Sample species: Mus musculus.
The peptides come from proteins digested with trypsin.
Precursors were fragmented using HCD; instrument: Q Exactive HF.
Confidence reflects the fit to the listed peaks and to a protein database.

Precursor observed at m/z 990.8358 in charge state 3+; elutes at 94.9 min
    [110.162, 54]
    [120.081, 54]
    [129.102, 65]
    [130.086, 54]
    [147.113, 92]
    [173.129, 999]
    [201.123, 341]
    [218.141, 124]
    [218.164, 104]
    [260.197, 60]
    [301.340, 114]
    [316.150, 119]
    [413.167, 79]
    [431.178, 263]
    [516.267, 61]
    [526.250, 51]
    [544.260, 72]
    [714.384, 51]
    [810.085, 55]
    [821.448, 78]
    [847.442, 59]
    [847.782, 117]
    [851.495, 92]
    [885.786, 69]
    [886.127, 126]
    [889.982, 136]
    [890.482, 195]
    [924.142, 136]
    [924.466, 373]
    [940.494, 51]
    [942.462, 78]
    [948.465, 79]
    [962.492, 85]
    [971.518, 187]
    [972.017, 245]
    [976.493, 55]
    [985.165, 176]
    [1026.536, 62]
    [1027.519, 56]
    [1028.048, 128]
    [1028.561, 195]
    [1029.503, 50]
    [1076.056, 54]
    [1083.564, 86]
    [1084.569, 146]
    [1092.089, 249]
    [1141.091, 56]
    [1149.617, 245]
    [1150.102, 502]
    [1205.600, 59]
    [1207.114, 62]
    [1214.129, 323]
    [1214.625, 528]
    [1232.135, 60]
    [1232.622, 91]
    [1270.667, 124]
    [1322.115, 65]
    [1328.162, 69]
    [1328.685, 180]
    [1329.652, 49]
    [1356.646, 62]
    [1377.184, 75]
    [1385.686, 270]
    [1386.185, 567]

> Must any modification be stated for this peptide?
The answer is no.

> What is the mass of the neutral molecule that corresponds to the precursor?
That works out to 2969.486 Da: (m/z − 1.00728) × 3.

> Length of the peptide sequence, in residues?
Length: 24 residues.

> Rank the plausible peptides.
SIDDLEDQLYHQLEQNRRLTNELK
ID confidence: 99%

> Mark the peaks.
147.113 is y1+; 260.197 is y2+; 821.448 is y13++; 889.982 is y14++; 971.518 is y15++; 1028.048 is y16++; 1092.089 is y17++; 1149.617 is y18++; 1214.129 is y19++; 1270.667 is y20++; 1328.162 is y21++; 885.786 is y21+++; 1385.686 is y22++; 201.123 is b2+; 316.150 is b3+; 431.178 is b4+; 544.260 is b5+; 129.102 is y1-H2O+; 130.086 is y1-NH3+; 1083.564 is y17-NH3++; 1141.091 is y18-NH3++; 1205.600 is y19-NH3++; 1377.184 is y22-NH3++; 413.167 is b4-H2O+; 526.250 is b5-H2O+; 173.129 is a2+; 516.267 is a5+; 985.165 is prec-NH3+++; 886.127 is y21+++ iso1; 890.482 is y14++ iso1; 972.017 is y15++ iso1; 1214.625 is y19++ iso1; 1386.185 is y22++ iso1